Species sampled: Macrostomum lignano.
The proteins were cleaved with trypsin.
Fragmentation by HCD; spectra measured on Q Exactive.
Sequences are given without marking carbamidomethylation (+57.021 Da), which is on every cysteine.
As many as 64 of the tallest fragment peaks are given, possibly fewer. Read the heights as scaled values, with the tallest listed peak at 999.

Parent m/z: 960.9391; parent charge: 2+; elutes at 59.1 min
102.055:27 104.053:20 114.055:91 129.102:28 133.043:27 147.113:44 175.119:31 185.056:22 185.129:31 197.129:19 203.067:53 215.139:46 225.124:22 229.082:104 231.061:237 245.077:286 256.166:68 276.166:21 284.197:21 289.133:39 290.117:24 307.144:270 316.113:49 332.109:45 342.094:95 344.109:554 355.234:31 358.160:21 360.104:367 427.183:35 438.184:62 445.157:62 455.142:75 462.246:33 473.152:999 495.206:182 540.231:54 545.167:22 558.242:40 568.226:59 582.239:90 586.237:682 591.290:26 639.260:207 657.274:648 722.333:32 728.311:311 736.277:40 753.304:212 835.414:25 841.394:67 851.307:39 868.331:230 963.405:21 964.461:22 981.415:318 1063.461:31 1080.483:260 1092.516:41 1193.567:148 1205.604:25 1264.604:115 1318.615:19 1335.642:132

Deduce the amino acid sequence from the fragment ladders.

With m/z 960.9391 and charge 2+, the precursor has a neutral mass of 1919.864 Da.

y ladder as read from the C-terminus, with water plus a proton (19.018) as the base:
y1 147.113: +128.095 = K
y2 307.144: +160.031 = C(+57.02)
y3 438.184: +131.040 = M
y4 495.206: +57.022 = G
y5 582.239: +87.033 = S
y6 639.260: +57.021 = G
y7 753.304: +114.044 = N
y8 868.331: +115.027 = D
y9 981.415: +113.084 = L/I
y10 1080.483: +99.068 = V
y11 1193.567: +113.084 = L/I
y12 1264.604: +71.037 = A
y13 1335.642: +71.038 = A
From: last y ion; to: whole peptide (MH+); difference: 585.23 = an unresolved gap

With a proton (1.007) as the starting point, the b ladder from the N-terminus reads:
b1 114.055: +113.048 = A with the terminal +42.01
b2 229.082: +115.027 = D
b3 344.109: +115.027 = D
b4 473.152: +129.043 = E
b5 586.237: +113.085 = L/I
b6 657.274: +71.037 = A
b7 728.311: +71.037 = A
b8 841.394: +113.083 = L/I

[Acetyl]-ADDEIAALVIDNGSGMCK, calculated mass 1919.860 Da, is the peptide that was matched. The steps do not tell L from I, so the letters chosen there are not shown by the ladders.

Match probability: 99%
Matched peaks: 147.113: y1 +K, 307.144: y2 +C, 438.184: y3 +M, 495.206: y4 +G, 582.239: y5 +S, 639.260: y6 +G, 753.304: y7 +N, 868.331: y8 +D, 981.415: y9 +I, 1080.483: y10 +V, 1193.567: y11 +L, 1264.604: y12 +A, 1335.642: y13 +A, 114.055: b1 +[Acetyl]-A, 229.082: b2 +D, 344.109: b3 +D, 473.152: b4 +E, 586.237: b5 +I, 657.274: b6 +A, 728.311: b7 +A, 841.394: b8 +L, 129.102: y1-H2O, 289.133: y2-H2O, 290.117: y2-NH3, 736.277: y7-NH3, 851.307: y8-NH3, 963.405: y9-H2O, 1063.461: y10-NH3, 1318.615: y13-NH3, 455.142: b4-H2O, 568.226: b5-H2O, 316.113: a3, 445.157: a4, 558.242: a5, 185.129: internal-IA, 203.067: internal-DD-CO, 231.061: internal-DD, 245.077: internal-DE, 256.166: internal-IAA, 284.197: internal-ALV, 342.094: internal-DDE-H2O, 355.234: internal-AALV, 358.160: internal-DEI, 360.104: internal-DDE, 102.055: immonium E, 104.053: immonium M, 133.043: immonium C(cam)